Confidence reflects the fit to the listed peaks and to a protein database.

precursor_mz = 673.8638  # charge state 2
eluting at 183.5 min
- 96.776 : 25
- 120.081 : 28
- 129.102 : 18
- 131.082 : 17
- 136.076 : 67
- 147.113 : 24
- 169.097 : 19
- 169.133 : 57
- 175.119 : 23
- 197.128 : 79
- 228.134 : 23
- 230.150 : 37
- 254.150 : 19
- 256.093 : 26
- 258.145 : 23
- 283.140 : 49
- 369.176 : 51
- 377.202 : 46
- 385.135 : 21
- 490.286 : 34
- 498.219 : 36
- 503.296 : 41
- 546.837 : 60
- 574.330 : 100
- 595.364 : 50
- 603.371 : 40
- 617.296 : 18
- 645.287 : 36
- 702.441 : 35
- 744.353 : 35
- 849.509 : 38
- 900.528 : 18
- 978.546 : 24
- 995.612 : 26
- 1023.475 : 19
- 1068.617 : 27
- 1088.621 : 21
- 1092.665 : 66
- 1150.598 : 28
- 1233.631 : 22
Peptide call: (+26.02)-LGGDEFVLLTEK
Assignment confidence: 90%
Calculated monoisotopic mass: 1345.7129 Da | Precursor error: +0.1 ppm | Share of listed intensity explained: 47% | Backbone bonds with an ion: 9 of 11 | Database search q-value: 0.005
Matched peaks:
- y1 +K, 147.11
- y3 +TE, 377.20
- y4 +L, 490.29
- y5 +L, 603.37
- y6 +V, 702.44
- y7 +F, 849.51
- y8 +E, 978.55
- y10 +GD, 1150.60
- b2 +(+26.02)-LG, 197.13
- b3 +G, 254.15
- b4 +D, 369.18
- b5 +E, 498.22
- b6 +F, 645.29
- b7 +V, 744.35
- y1-H2O, 129.10
- y2-H2O, 258.15
- a2, 169.13
- a6, 617.30
- F immonium, 120.08

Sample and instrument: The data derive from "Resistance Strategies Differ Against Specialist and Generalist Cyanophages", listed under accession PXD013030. Sample details: organism: Synechococcus; treatment: cyanophage infection. For digestion, trypsin was used. Spectra from Q Exactive, fragmentation method HCD.